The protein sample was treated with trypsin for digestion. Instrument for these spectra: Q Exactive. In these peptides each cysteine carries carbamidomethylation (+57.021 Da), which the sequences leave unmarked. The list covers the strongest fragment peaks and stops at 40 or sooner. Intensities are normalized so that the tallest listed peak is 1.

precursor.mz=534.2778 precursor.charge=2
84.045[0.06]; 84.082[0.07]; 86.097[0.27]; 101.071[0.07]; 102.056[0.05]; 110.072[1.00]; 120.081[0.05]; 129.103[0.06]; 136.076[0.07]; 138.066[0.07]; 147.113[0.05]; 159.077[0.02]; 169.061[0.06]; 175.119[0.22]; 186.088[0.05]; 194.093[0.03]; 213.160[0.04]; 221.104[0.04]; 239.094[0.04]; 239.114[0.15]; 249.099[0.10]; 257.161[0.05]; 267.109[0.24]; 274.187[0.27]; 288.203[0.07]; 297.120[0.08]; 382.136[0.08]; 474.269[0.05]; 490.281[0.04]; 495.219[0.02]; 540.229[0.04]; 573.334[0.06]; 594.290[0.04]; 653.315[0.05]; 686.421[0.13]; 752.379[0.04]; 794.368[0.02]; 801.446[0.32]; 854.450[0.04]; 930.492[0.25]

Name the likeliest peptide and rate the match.
HEDLVAEVR (prob. 99%)

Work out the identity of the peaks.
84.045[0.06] immonium E-H2O; 84.082[0.07] unassigned; 86.097[0.27] immonium L/I; 101.071[0.07] unassigned; 102.056[0.05] immonium E; 110.072[1.00] immonium H; 120.081[0.05] unassigned; 129.103[0.06] unassigned; 136.076[0.07] unassigned; 138.066[0.07] unassigned; 147.113[0.05] unassigned; 159.077[0.02] unassigned; 169.061[0.06] unassigned; 175.119[0.22] y1; 186.088[0.05] unassigned; 194.093[0.03] unassigned; 213.160[0.04] internal LV; 221.104[0.04] unassigned; 239.094[0.04] unassigned; 239.114[0.15] a2; 249.099[0.10] b2-H2O; 257.161[0.05] y2-NH3; 267.109[0.24] b2; 274.187[0.27] y2; 288.203[0.07] unassigned; 297.120[0.08] unassigned; 382.136[0.08] b3; 474.269[0.05] y4; 490.281[0.04] unassigned; 495.219[0.02] b4; 540.229[0.04] unassigned; 573.334[0.06] y5; 594.290[0.04] b5; 653.315[0.05] unassigned; 686.421[0.13] y6; 752.379[0.04] unassigned; 794.368[0.02] b7; 801.446[0.32] y7; 854.450[0.04] unassigned; 930.492[0.25] y8

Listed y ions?
y1, y2, y4, y5, y6, y7 and y8.

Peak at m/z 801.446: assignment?
What appears at m/z 801.446 is y7, namely the last 7 residues (DLVAEVR), charge 1+.